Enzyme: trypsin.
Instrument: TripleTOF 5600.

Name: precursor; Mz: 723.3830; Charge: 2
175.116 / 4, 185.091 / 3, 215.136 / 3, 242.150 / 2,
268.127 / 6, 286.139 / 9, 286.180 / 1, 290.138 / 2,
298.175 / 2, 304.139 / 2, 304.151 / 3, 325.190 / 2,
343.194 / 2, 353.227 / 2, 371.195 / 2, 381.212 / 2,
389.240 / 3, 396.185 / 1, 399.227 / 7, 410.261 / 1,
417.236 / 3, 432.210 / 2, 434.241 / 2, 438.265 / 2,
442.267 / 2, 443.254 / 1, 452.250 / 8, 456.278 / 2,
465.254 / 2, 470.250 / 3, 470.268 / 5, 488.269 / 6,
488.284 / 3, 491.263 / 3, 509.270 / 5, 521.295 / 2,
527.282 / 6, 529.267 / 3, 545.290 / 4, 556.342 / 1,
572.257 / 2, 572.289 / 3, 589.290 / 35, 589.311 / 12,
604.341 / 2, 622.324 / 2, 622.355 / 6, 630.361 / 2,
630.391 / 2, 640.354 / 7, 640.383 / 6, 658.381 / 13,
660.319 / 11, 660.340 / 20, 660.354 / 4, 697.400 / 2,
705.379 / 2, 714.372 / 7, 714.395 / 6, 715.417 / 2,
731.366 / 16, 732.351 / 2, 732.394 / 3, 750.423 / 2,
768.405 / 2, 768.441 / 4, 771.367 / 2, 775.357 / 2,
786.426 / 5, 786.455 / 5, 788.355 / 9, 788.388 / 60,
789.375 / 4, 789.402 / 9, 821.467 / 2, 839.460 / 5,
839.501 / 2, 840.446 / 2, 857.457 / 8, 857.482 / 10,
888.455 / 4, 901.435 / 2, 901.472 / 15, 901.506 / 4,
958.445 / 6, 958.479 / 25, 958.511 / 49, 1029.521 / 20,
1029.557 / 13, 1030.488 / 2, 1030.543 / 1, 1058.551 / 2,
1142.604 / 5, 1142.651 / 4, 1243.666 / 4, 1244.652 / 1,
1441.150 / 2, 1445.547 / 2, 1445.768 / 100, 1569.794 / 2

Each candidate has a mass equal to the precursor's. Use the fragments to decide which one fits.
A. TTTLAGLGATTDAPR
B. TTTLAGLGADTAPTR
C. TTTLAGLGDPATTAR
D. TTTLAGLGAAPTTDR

Answer: D
Matched b and y ion counts: 16 for A, 16 for B, 14 for C and 18 for D.

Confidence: secure
Peaks accounted for: {"y1": 175.12, "b2-H2O": 185.09, "int(TL)": 215.14, "int(LAG)": 242.15, "b3-H2O": 286.14, "b3": 304.15, "int(TLAG)": 343.19, "a4": 389.24, "b4-H2O": 399.23, "b4": 417.24, "b5-H2O": 470.27, "b5": 488.27, "b6-H2O": 527.28, "b6": 545.29, "y5-NH3": 572.26, "y5": 589.29, "y13^2": 622.32, "b7-H2O": 640.35, "b7": 658.38, "y6": 660.34, "b8-H2O": 697.40, "p-H2O^2": 714.37, "y7": 731.37, "y8-NH3": 771.37, "b9": 786.43, "y8": 788.39, "b10-H2O": 839.46, "b10": 857.48, "y9": 901.47, "y10": 958.51, "y11": 1029.52, "y12": 1142.60, "y13": 1243.67}